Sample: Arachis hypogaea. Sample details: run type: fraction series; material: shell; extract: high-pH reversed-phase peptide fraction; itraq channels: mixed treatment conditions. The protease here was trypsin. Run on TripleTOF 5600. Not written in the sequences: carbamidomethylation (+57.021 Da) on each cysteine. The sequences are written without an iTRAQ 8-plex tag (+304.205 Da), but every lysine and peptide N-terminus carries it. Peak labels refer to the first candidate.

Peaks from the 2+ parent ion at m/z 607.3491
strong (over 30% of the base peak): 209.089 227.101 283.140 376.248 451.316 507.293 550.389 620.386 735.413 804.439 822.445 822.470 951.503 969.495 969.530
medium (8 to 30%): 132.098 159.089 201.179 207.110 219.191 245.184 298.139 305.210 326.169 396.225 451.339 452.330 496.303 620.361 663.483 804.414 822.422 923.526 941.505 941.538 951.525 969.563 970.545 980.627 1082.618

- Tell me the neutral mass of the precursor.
  1212.684 Da, obtained as 2 × (m/z − 1.00728).

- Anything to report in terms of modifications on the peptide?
  The answer is no.

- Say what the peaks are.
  {"y2": 245.184, "tag ion": 305.210, "b1": 376.248, "b2": 507.293, "b3": 620.386, "b4": 735.413, "b5-H2O": 804.414, "b5": 822.422, "a6": 941.505, "b6-H2O": 951.503, "b6": 969.495}

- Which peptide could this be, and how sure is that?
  {"AMLDSFLL": "very strong"}

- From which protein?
  PsbP C-terminal domain-containing protein (Ahy_A10g047382, A0A445B2D4), residues 249 to 256.

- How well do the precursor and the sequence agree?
  Taking 607.3438 as the calculated m/z, the error equals +8.7 ppm.

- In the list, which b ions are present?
  b1, b2, b3, b4, b5 and b6.